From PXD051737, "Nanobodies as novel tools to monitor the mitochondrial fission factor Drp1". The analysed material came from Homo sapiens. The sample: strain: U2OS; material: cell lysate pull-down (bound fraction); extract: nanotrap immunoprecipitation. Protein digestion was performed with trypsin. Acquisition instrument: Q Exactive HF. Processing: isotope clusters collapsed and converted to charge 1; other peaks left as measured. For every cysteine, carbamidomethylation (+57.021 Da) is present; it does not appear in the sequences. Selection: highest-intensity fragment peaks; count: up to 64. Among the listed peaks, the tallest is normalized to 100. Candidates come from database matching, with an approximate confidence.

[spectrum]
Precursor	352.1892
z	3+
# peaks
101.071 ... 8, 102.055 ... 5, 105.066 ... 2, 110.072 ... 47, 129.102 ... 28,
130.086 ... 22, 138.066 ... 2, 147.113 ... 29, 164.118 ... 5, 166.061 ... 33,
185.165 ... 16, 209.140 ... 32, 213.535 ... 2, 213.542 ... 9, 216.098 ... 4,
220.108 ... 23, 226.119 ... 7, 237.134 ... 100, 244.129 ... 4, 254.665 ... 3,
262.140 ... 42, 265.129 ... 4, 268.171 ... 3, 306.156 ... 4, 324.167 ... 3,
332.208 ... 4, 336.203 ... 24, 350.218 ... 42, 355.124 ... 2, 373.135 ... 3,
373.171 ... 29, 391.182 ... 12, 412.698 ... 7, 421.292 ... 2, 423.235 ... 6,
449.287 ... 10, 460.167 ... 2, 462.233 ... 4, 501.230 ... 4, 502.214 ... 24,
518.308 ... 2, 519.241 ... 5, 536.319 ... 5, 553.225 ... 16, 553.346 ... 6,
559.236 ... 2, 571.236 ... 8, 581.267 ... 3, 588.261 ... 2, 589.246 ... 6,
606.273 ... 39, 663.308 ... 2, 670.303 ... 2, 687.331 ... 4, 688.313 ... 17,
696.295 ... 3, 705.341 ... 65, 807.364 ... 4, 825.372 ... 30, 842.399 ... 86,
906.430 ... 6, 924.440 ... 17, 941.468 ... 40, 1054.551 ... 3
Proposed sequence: LVHVSQEDK, probability 99%
Mods: none
Calculated mass: 1053.5455 Da
Mass error: +0.3 ppm
Share of listed intensity explained: 85%
Bond coverage: 8 of 8
Taxon: Homo sapiens
Neutral mass: 1053.546 Da
Specificity: one end was not made by the enzyme
Order taken from the database: none
Interpreted peaks: 147.11 = y(1); 262.14 = y(2); 391.18 = y(3); 519.24 = y(4); 606.27 = y(5); 705.34 = y(6); 842.40 = y(7); 941.47 = y(8); 350.22 = b(3); 449.29 = b(4); 536.32 = b(5); 129.10 = y(1)-18; 130.09 = y(1)-17; 244.13 = y(2)-18; 373.17 = y(3)-18; 501.23 = y(4)-18; 502.21 = y(4)-17; 588.26 = y(5)-18; 589.25 = y(5)-17; 687.33 = y(6)-18; 688.31 = y(6)-17; 825.37 = y(7)-17; 412.70 = y(7)-18(2+); 924.44 = y(8)-17; 462.23 = y(8)-18(2+); 332.21 = b(3)-18; 518.31 = b(5)-18; 185.17 = a(2); 421.29 = a(4); 1054.55 = precursor; 209.14 = internal-VH-28; 216.10 = internal-SQ; 237.13 = internal-VH; 306.16 = internal-HVS-18; 324.17 = internal-HVS; 336.20 = internal-VHV; 355.12 = internal-QED-18; 373.14 = internal-QED; 423.24 = internal-VHVS; 460.17 = internal-SQED; 101.07 = immonium Q; 102.06 = immonium E; 110.07 = immonium H